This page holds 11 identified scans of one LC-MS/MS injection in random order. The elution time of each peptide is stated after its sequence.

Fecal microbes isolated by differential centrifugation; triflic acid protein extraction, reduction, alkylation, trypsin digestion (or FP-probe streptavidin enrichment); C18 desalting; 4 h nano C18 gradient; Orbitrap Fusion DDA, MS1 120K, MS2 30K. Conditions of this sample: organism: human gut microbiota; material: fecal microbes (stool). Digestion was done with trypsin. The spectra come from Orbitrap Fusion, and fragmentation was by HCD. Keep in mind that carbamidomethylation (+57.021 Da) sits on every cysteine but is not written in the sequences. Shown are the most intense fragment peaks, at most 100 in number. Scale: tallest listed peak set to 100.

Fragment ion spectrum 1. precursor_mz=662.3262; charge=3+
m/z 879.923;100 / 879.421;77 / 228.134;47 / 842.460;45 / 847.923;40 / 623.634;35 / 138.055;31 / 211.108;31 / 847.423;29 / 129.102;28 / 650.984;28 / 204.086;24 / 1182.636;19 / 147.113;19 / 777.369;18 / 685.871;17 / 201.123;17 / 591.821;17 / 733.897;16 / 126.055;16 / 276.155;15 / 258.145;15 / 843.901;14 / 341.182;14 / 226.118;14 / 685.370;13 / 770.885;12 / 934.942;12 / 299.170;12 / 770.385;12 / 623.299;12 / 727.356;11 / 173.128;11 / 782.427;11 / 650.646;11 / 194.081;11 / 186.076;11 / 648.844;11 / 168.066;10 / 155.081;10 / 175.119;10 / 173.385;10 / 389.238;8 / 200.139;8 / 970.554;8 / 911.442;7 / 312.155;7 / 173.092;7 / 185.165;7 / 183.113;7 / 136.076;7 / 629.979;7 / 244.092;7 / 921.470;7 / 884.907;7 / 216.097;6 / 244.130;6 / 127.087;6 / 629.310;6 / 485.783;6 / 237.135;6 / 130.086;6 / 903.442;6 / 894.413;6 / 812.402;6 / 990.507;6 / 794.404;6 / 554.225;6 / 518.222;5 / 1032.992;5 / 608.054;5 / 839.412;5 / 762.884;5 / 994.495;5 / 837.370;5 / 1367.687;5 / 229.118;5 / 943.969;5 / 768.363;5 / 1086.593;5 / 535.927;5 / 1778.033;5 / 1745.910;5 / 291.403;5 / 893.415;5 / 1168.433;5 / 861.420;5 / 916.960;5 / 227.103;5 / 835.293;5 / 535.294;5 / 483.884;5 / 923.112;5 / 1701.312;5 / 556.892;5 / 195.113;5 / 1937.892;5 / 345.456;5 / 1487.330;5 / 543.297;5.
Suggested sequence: VQAM[+15.9949]NENPDKPENIIEK
How sure: 0.99
Identified fragments:
879.923	y(15)^2 iso1
879.421	y(15)^2
228.134	b(2)
842.460	y(7)
847.923	y(15)-CH4SO^2 iso1
211.108	b(2)-NH3
847.423	y(15)-CH4SO^2
129.102	y(1)-H2O
1182.636	y(10)
147.113	y(1)
591.821	y(10)^2
276.155	y(2)
258.145	y(2)-H2O
843.901	y(14)^2
341.182	int. PDK
770.885	y(13)^2 iso1
934.942	y(16)-NH3^2
299.170	b(3)
770.385	y(13)^2
648.844	y(11)^2
389.238	y(3)
200.139	a(2)
970.554	y(8)
485.783	y(8)^2
130.086	y(1)-NH3
543.297	y(9)^2
Retention time: 45.9 min

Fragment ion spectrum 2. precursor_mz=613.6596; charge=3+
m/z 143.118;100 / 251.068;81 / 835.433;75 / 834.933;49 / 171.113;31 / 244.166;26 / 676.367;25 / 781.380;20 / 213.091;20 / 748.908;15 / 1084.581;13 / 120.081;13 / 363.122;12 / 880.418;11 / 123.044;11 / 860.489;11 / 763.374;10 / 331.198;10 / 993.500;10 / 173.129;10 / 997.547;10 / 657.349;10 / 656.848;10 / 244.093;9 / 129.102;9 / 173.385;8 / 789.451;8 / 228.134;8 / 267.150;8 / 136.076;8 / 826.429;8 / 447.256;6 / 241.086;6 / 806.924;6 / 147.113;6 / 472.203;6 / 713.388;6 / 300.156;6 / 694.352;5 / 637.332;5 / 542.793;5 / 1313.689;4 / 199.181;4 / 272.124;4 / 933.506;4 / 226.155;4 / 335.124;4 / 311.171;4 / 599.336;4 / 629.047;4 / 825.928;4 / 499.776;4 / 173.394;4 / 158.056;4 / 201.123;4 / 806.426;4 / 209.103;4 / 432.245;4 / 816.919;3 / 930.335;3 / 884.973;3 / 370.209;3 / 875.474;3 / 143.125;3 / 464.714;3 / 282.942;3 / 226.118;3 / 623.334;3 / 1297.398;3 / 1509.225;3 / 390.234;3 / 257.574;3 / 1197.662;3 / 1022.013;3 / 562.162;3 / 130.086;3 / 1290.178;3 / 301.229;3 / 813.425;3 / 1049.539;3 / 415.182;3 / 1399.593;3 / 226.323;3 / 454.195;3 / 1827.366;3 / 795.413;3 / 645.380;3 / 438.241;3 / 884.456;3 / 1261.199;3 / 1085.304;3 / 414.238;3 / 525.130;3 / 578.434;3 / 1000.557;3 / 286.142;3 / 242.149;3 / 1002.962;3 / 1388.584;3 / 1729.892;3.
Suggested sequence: AVGDALDLSHALPFTSPK
How sure: 0.99
Identified fragments:
143.118	a(2)
835.433	y(16)^2 iso1
834.933	y(16)^2
171.113	b(2)
244.166	y(2)
676.367	y(6)
748.908	y(14)^2
1084.581	y(10)
120.081	imm(F)
860.489	y(8)
331.198	y(3)
173.129	int. LS-CO
997.547	y(9)
657.349	y(12)^2 iso1
656.848	y(12)^2
244.093	int. GDA
129.102	y(1)-H2O
789.451	y(7)
228.134	b(3)
826.429	y(16)-H2O^2 iso1
806.924	y(15)^2 iso1
147.113	y(1)
713.388	y(13)^2
300.156	int. DAL
542.793	y(10)^2
272.124	int. VGD
226.155	y(2)-H2O
599.336	y(11)^2
825.928	y(16)-H2O^2
201.123	int. LS
806.426	y(15)^2
209.103	int. HA
432.245	y(4)
1197.662	y(11)
130.086	y(1)-NH3
415.182	int. DALD
414.238	y(4)-H2O
286.142	int. TSP
Retention time: 150.6 min

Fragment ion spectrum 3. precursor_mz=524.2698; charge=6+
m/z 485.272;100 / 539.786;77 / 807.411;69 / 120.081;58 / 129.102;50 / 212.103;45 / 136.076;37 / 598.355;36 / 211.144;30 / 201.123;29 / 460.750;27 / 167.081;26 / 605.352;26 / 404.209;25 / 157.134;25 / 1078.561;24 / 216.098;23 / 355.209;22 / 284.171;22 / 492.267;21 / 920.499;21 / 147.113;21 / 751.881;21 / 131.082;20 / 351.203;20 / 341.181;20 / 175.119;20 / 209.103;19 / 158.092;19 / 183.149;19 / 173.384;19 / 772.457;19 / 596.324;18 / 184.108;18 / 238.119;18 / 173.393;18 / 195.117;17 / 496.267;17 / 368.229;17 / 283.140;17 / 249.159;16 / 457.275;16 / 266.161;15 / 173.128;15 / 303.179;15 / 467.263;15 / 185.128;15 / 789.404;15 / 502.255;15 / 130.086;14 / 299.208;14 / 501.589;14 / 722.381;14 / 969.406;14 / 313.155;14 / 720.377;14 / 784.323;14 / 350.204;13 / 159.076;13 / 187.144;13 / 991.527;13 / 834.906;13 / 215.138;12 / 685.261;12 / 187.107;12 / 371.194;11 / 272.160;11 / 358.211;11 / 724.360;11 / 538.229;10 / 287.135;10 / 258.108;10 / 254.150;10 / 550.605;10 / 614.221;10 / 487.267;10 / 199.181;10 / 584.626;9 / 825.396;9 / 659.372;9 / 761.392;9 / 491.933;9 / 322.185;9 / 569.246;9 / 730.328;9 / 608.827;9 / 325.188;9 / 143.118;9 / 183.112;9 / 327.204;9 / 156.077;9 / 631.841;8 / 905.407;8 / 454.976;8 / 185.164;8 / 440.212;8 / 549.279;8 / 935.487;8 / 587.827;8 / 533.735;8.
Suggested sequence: KVADALTNAVAHVDDM[+15.9949]PNALSALSDLHAHK
How sure: 0.99
Identified fragments:
485.272	b(5)
539.786	y(10)^2
807.411	y(7)
129.102	y(1)-H2O
598.355	b(6)
211.144	b(2)-NH3
460.750	y(8)^2
605.352	y(5)
404.209	y(7)^2
1078.561	y(10)
355.209	y(3)
284.171	y(2)
492.267	y(4)
920.499	y(8)
147.113	y(1)
751.881	b(15)-H2O^2
596.324	b(12)^2
496.267	y(9)^2
283.140	int. PNA
457.275	a(5)
266.161	y(2)-H2O
303.179	y(5)^2
467.263	b(5)-H2O
789.404	y(7)-H2O
130.086	y(1)-NH3
299.208	b(3)
720.377	y(6)
350.204	b(7)^2
991.527	y(9)
371.194	int. ADAL
272.160	int. ALS
287.135	int. TNA
258.108	int. ADA
254.150	int. ALS-H2O
487.267	y(9)-H2O^2
825.396	b(16)-H2O^2
491.933	y(14)^3
322.185	int. LHA
631.841	y(12)^2
Retention time: 144.5 min

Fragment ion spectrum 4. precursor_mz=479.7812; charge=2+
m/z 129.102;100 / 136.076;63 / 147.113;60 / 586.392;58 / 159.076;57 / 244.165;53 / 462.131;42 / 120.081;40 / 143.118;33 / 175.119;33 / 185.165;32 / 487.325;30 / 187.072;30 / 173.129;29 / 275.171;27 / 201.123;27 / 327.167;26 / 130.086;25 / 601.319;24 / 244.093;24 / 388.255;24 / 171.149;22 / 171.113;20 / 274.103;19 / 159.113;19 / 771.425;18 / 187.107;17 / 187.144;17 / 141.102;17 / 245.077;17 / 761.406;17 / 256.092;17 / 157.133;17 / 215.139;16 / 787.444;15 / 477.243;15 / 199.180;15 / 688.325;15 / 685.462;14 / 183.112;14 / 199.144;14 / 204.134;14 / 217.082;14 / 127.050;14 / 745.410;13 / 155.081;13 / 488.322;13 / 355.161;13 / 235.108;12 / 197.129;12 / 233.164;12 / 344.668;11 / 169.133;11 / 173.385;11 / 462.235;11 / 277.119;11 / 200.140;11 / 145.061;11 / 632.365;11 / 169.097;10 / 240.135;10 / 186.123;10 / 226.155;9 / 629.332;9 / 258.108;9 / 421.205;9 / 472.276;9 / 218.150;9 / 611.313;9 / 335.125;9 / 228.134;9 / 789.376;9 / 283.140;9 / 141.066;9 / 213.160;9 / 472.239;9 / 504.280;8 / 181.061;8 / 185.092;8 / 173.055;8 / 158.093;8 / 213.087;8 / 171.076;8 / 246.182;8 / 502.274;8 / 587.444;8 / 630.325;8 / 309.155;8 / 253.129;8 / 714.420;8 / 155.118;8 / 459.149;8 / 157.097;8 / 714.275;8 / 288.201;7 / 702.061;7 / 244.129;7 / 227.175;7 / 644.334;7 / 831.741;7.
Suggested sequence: GDTVVVIAGK
How sure: 0.99
Identified fragments:
129.102	y(1)-H2O
147.113	y(1)
586.392	y(6)
244.165	y(5)^2
487.325	y(5)
275.171	y(3)
130.086	y(1)-NH3
388.255	y(4)
274.103	b(3)
187.107	y(2)-NH3
256.092	b(3)-H2O
685.462	y(7)
204.134	y(2)
355.161	b(4)-H2O
145.061	a(2)
186.123	y(2)-H2O
472.239	b(5)
173.055	b(2)
Retention time: 40.6 min

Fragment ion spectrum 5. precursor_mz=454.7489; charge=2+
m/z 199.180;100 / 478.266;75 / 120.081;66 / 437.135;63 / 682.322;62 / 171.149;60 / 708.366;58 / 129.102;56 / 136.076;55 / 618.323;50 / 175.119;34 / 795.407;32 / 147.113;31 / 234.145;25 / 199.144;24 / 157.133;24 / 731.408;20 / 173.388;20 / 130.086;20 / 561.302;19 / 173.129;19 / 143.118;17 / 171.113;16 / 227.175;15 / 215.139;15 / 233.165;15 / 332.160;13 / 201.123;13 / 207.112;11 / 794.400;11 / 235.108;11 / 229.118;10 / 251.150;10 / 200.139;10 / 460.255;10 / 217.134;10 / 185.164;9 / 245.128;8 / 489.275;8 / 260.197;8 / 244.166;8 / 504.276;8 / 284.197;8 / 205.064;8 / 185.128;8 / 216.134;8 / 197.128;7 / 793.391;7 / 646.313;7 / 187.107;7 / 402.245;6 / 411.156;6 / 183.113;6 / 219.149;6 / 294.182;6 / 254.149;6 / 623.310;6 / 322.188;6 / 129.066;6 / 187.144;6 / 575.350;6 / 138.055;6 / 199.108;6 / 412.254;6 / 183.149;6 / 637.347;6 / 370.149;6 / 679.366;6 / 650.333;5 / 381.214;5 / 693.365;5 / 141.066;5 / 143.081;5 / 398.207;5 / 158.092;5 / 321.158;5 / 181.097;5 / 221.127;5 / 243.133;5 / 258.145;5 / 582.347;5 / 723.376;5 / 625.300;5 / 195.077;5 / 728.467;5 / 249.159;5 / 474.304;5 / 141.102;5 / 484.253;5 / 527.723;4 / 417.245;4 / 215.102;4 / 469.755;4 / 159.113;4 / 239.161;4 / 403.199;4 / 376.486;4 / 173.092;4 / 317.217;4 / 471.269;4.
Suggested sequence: LLGM[+15.9949]PFSK
How sure: 0.99
Identified fragments:
199.180	a(2)
478.266	y(4)
120.081	imm(F)
682.322	y(6)
129.102	y(1)-H2O
618.323	y(6)-CH4SO
795.407	y(7)
147.113	y(1)
234.145	y(2)
731.408	y(7)-CH4SO
130.086	y(1)-NH3
561.302	y(5)-CH4SO
227.175	b(2)
332.160	int. PFS
460.255	y(4)-H2O
284.197	b(3)
216.134	y(2)-H2O
381.214	y(3)
398.207	y(7)^2
625.300	y(5)
Retention time: 59.8 min

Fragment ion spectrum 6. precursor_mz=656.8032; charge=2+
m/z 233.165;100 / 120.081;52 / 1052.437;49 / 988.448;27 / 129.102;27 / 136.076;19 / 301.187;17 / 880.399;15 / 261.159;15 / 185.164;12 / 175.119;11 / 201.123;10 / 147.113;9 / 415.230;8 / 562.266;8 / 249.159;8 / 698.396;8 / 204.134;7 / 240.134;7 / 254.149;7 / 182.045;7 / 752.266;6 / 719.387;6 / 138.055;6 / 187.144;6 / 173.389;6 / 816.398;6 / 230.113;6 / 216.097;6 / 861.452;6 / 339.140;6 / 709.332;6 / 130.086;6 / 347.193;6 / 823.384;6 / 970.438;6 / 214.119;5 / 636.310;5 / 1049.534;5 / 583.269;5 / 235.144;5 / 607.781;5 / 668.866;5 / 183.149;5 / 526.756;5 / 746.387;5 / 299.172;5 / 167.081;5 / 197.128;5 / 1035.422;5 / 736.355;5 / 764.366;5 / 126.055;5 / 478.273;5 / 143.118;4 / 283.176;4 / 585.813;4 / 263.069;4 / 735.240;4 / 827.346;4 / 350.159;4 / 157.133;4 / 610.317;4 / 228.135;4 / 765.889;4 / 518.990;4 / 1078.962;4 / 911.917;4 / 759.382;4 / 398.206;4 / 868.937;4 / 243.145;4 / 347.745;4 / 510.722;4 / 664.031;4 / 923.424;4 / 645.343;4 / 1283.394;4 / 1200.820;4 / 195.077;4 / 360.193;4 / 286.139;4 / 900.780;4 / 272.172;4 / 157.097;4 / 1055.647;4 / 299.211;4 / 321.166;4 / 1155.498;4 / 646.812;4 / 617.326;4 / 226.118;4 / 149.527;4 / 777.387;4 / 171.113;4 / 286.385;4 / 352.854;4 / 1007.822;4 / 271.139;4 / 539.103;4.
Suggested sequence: FIGDGNFM[+15.9949]NPGK
How sure: 0.99
Identified fragments:
233.165	a(2)
120.081	imm(F)
1052.437	y(10)
988.448	y(10)-CH4SO
129.102	y(1)-H2O
301.187	y(3)
880.399	y(8)
261.159	b(2)
147.113	y(1)
415.230	y(4)
562.266	y(5)
204.134	y(2)
816.398	y(8)-CH4SO
709.332	y(6)
130.086	y(1)-NH3
823.384	y(7)
583.269	y(11)^2
1035.422	y(10)-NH3
143.118	int. IG-CO
283.176	y(3)-H2O
759.382	y(7)-CH4SO
398.206	y(4)-NH3
243.145	b(2)-H2O
286.139	int. IGD
171.113	int. IG
Retention time: 73.8 min

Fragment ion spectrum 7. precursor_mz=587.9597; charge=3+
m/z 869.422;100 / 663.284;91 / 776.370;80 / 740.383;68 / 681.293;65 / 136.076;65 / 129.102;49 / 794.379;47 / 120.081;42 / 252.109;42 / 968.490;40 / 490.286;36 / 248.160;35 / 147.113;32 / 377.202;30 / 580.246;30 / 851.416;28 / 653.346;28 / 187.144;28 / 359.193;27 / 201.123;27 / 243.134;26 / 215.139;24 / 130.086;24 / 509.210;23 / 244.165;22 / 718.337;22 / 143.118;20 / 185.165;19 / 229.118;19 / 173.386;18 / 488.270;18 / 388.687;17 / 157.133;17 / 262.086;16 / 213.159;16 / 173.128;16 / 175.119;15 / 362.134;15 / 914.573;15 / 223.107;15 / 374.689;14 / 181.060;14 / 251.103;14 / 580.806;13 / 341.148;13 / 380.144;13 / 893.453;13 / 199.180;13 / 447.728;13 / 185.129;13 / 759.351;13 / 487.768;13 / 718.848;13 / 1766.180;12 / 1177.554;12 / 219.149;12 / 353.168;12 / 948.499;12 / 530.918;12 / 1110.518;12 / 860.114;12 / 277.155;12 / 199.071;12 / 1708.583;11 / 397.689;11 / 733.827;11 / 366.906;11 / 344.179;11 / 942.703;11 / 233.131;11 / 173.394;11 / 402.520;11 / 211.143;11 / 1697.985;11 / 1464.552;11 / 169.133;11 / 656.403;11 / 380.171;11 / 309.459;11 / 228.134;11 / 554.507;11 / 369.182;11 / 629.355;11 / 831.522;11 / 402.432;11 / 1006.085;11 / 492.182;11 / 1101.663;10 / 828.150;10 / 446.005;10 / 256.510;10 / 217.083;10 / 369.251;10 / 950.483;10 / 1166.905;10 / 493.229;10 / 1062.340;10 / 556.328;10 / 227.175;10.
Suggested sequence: NHQEATLIESYIDTK
How sure: 0.99
Identified fragments:
663.284	b(6)-H2O
776.370	b(7)-H2O
681.293	b(6)
136.076	imm(Y)
129.102	y(1)-H2O
794.379	b(7)
252.109	b(2)
968.490	y(8)
248.160	y(2)
147.113	y(1)
580.246	b(5)
130.086	y(1)-NH3
509.210	b(4)
388.687	b(7)-H2O^2
362.134	int. ESY-H2O
341.148	b(6)^2
380.144	int. ESY
397.689	b(7)^2
380.171	b(3)
492.182	b(4)-NH3
950.483	y(8)-H2O
493.229	int. IESY
Retention time: 107.9 min

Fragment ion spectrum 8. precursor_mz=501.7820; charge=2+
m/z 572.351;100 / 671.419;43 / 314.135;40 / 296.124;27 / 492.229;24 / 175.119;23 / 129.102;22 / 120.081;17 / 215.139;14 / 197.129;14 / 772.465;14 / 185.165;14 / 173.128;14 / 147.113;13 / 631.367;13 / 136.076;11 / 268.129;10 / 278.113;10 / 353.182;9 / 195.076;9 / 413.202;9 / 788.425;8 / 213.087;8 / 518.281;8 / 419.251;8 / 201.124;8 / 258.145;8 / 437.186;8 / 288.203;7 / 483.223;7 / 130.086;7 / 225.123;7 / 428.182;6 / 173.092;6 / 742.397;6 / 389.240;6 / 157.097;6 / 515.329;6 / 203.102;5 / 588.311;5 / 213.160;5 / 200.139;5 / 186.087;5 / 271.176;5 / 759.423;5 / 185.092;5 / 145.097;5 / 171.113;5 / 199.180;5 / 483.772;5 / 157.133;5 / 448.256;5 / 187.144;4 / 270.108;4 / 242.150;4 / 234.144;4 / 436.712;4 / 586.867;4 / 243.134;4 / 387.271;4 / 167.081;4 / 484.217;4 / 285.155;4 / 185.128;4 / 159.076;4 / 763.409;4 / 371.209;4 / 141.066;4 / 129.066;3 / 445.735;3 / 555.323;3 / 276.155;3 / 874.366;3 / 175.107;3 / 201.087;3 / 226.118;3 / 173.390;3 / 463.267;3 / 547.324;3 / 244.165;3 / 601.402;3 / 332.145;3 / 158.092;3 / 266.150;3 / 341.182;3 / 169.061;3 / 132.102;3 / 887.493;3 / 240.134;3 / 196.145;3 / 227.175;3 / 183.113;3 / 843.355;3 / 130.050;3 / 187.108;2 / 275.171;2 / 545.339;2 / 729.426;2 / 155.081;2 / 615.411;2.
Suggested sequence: [+42.0106]-STTVGQVIR
How sure: 0.99
Identified fragments:
572.351	y(5)
671.419	y(6)
314.135	b(3)-H2O
175.119	y(1)
772.465	y(7)
413.202	b(4)-H2O
213.087	b(2)-H2O
258.145	int. TVG
288.203	y(2)
515.329	y(4)
203.102	a(2)
271.176	y(2)-NH3
387.271	y(3)
285.155	int. VGQ
555.323	y(5)-NH3
332.145	b(3)
158.092	y(1)-NH3
240.134	int. TVG-H2O
130.050	b(1)
Retention time: 74.3 min

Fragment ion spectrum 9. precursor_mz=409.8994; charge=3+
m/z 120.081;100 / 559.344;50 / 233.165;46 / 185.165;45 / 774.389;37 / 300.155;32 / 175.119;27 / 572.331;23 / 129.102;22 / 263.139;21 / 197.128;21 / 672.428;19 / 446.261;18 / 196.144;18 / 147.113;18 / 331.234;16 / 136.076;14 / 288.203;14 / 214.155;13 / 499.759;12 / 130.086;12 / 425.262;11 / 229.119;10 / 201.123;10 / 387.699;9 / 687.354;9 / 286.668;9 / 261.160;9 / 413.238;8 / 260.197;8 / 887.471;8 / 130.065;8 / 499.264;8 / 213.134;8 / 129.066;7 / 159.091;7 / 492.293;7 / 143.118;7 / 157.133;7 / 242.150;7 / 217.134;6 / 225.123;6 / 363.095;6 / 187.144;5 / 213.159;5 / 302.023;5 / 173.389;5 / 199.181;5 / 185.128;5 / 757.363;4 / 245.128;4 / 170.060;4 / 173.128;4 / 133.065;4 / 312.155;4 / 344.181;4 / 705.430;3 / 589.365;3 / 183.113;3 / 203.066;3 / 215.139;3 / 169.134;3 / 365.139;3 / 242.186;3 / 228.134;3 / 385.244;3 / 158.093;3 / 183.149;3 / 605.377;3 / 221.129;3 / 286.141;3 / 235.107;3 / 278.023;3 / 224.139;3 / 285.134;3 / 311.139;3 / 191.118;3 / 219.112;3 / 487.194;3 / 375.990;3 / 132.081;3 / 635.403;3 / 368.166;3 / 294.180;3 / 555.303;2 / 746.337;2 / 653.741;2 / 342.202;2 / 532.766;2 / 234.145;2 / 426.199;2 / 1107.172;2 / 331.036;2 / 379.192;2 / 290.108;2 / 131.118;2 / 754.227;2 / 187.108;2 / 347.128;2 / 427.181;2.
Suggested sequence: VIQISDFHLR
How sure: 0.99
Identified fragments:
120.081	imm(F)
185.165	a(2)
774.389	y(6)
175.119	y(1)
572.331	y(4)
288.203	y(2)
499.759	y(8)-NH3^2
425.262	y(3)
387.699	y(6)^2
687.354	y(5)
286.668	y(4)^2
887.471	y(7)
499.264	y(8)-H2O^2
213.134	y(3)^2
213.159	b(2)
757.363	y(6)-NH3
344.181	y(5)^2
158.093	y(1)-NH3
487.194	int. SDFH
555.303	y(4)-NH3
Retention time: 108.5 min

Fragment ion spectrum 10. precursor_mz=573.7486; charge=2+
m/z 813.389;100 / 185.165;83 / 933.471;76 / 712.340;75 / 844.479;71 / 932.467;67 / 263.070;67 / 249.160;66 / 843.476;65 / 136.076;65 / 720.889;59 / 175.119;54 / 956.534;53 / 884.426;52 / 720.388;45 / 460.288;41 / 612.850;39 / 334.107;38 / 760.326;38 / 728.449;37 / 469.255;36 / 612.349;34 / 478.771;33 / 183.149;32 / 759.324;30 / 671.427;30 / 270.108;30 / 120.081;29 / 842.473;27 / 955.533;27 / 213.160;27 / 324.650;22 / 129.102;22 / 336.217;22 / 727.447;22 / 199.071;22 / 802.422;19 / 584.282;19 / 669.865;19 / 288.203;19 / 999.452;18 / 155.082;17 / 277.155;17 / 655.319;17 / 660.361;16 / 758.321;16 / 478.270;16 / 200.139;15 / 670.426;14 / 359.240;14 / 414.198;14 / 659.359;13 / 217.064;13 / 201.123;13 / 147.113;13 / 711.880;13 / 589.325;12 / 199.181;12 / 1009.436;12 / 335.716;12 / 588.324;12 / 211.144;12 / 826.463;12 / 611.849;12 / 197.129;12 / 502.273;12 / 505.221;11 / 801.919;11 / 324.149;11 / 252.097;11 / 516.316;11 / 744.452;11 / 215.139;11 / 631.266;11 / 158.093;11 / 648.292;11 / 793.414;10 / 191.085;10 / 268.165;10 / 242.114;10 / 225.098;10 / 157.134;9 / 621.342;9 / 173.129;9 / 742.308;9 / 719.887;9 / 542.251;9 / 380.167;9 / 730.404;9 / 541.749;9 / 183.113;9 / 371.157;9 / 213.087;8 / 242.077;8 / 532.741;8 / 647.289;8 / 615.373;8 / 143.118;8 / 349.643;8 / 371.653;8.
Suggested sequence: M[+15.9949]DATGADFFR
How sure: 0.99
Identified fragments:
813.389	y(7)
712.340	y(6)
263.070	b(2)
175.119	y(1)
884.426	y(8)
334.107	b(3)
469.255	y(3)
270.108	b(3)-CH4SO
120.081	imm(F)
199.071	b(2)-CH4SO
584.282	y(4)
999.452	y(9)
655.319	y(5)
158.093	y(1)-NH3
542.251	precursor-CH4SO^2 iso1
541.749	precursor-CH4SO^2
371.157	b(4)-CH4SO
Retention time: 79.9 min

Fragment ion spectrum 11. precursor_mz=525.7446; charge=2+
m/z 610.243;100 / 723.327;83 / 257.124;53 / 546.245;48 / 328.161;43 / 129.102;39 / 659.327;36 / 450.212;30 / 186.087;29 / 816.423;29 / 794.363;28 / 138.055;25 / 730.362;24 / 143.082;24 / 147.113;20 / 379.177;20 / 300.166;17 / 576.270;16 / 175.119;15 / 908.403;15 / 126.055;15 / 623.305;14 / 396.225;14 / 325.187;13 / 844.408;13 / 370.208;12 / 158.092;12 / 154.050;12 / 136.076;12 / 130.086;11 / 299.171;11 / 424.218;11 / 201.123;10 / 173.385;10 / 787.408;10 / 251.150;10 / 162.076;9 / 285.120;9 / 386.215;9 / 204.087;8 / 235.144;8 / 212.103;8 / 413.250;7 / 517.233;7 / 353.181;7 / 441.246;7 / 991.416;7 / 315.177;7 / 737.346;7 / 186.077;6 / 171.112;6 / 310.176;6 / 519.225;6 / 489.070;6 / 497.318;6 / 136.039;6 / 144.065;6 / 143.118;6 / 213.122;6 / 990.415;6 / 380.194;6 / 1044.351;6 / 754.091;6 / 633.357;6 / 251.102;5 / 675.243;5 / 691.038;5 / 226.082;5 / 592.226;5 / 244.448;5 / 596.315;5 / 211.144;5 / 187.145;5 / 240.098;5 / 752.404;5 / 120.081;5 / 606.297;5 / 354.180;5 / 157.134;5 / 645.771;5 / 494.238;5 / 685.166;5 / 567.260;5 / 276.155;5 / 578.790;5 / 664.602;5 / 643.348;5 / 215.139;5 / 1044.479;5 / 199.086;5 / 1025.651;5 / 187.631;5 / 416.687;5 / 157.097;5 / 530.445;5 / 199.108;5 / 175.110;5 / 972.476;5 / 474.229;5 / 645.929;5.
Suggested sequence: AANALCAGM[+15.9949]R
How sure: 0.99
Identified fragments:
610.243	y(5)
723.327	y(6)
257.124	b(3)
546.245	y(5)-CH4SO
328.161	b(4)
659.327	y(6)-CH4SO
450.212	y(4)
794.363	y(7)
730.362	y(7)-CH4SO
143.082	b(2)
379.177	y(3)
300.166	a(4)
175.119	y(1)
908.403	y(8)
844.408	y(8)-CH4SO
370.208	int. ANAL
158.092	y(1)-NH3
299.171	int. NAL
424.218	b(5)-NH3
386.215	y(4)-CH4SO
413.250	a(5)
517.233	precursor-NH3^2
441.246	b(5)
315.177	y(3)-CH4SO
240.098	b(3)-NH3
Retention time: 13.8 min